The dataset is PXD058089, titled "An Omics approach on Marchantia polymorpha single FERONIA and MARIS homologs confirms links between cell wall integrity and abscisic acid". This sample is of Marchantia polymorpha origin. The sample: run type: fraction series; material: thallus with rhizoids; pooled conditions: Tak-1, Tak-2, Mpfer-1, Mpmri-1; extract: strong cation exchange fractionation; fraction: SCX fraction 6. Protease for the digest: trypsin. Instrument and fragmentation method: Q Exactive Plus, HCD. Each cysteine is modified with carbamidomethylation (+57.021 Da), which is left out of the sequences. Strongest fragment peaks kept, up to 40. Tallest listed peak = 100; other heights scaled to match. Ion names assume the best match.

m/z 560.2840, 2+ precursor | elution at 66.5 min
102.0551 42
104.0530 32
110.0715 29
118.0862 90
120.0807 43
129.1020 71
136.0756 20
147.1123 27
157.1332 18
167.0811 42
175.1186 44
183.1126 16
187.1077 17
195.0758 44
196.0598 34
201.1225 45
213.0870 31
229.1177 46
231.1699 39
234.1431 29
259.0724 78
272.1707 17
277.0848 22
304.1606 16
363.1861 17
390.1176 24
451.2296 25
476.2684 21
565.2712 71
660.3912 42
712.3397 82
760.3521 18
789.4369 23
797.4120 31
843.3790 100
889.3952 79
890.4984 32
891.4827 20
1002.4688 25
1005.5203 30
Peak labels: 118.0862: y1; 231.1699: y2; 760.3521: b6; 889.3952: b7; 102.0551: Imm-E; 104.0530: Imm-M
Top candidate: LKEEMEELV
Chance of being right: 90%
Competing matches: none found
Intensity explained: 20% | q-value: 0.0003 | Protein: Photolyase/cryptochrome alpha/beta domain-containing protein (AXG93_473s1220, A0A176W3P9) | Residues: 721-729 | Neutral mass: 1118.553 Da | Residues the ladder does not order: L1-E6
Probable co-eluting peptide: LDTEALLESK, charge 2, m/z 559.80; its peaks: 147.1123: y1; 229.1177: b2; 234.1431: y2; 363.1861: y3; 476.2684: y4; 660.3912: y6; 789.4369: y7